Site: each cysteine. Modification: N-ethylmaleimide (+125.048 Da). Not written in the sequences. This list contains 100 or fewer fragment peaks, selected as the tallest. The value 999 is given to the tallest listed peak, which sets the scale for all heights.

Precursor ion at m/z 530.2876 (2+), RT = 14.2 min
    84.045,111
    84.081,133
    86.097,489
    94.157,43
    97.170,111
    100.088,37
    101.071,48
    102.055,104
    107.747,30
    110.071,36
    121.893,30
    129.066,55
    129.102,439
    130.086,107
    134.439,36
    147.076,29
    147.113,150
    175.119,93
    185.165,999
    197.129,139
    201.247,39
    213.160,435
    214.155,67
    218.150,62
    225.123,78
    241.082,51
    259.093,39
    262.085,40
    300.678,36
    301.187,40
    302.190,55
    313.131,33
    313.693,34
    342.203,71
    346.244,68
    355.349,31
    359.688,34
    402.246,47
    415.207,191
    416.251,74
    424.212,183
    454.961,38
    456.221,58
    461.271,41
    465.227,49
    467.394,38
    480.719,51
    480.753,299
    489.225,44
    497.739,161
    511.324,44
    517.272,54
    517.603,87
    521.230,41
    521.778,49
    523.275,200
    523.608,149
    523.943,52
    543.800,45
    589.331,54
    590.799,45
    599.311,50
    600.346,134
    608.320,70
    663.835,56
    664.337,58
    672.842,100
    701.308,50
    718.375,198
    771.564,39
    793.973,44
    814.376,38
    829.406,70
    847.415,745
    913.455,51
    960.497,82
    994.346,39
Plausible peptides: {"VIEEQDKAK": "99%"}
Modifications: none | Molecular formula: C45H78N12O17 | Calculated mass: 1058.5608 Da | Error: -0.1 ppm | Intensity explained: 64% | Backbone bonds with an ion: 8 of 8 | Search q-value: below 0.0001 | Observed mass: 1058.561 Da
Fragment matches: 185.17 (a2) | 847.42 (y7) | 86.10 (immonium L/I) | 129.10 (y1-H2O) | 213.16 (b2) | 480.75 (y8^2) | 718.38 (y6) | 415.21 (y7-H2O^2) | 424.21 (y7^2) | 147.11 (y1) | 84.08 (immonium K-NH3) | 84.05 (immonium E-H2O) | 130.09 (y1-NH3) | 102.06 (immonium E) | 960.50 (y8) | 342.20 (b3) | 829.41 (y7-H2O) | 346.24 (y3) | 218.15 (y2) | 589.33 (y5) | 241.08 (int EE-H2O) | 913.46 (b8) | 521.78 (p-NH3^2) | 101.07 (immonium Q) | 461.27 (y4) | 259.09 (int EE) | 359.69 (y6^2)

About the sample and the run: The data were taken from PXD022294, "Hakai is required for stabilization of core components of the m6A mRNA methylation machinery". Sample origin: Drosophila melanogaster. Proteins were subjected to digestion with trypsin. Peptides were fragmented with HCD and the spectra were recorded on Q Exactive Plus.